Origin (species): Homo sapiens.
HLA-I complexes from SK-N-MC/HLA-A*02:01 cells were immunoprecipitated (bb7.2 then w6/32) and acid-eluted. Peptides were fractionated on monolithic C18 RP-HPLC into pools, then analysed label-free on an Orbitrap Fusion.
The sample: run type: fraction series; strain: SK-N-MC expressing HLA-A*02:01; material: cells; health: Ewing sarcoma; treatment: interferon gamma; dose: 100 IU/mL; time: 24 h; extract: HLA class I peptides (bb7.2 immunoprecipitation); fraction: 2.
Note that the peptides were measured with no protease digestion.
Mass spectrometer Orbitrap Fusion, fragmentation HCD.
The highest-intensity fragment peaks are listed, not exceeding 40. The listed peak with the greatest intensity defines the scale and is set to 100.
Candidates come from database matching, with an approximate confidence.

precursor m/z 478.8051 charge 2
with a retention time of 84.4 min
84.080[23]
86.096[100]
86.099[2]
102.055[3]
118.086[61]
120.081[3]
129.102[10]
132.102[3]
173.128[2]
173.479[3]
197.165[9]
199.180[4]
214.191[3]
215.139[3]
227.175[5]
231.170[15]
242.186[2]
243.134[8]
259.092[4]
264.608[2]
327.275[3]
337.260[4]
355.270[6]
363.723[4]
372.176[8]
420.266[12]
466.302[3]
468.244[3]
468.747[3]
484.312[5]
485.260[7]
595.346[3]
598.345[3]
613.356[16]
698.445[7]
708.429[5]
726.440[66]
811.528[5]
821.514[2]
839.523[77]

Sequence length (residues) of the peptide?
Peptide length = 8 residues.

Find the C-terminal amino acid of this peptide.
V = valine.

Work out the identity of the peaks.
118.086 y1
231.170 y2
242.186 b2
355.270 b3
484.312 b4
613.356 b5
726.440 b6
363.723 b6^2+
839.523 b7
420.266 b7^2+
337.260 b3-H2O
466.302 b4-H2O
595.346 b5-H2O
708.429 b6-H2O
821.514 b7-H2O
214.191 a2
327.275 a3
698.445 a6
811.528 a7
199.180 int(LL-CO)
215.139 int(LE-CO)
227.175 int(LL)
243.134 int(LE)
259.092 int(EE)
372.176 int(LEE)
485.260 int(LLEE)
84.080 imm(K-NH3)
86.096 imm(L/I)
102.055 imm(E)

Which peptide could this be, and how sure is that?
KLLEELLV, 0.99

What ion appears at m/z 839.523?
The signal at m/z 839.523 is annotated b7: the first 7 residues (KLLEELL), charge 1+.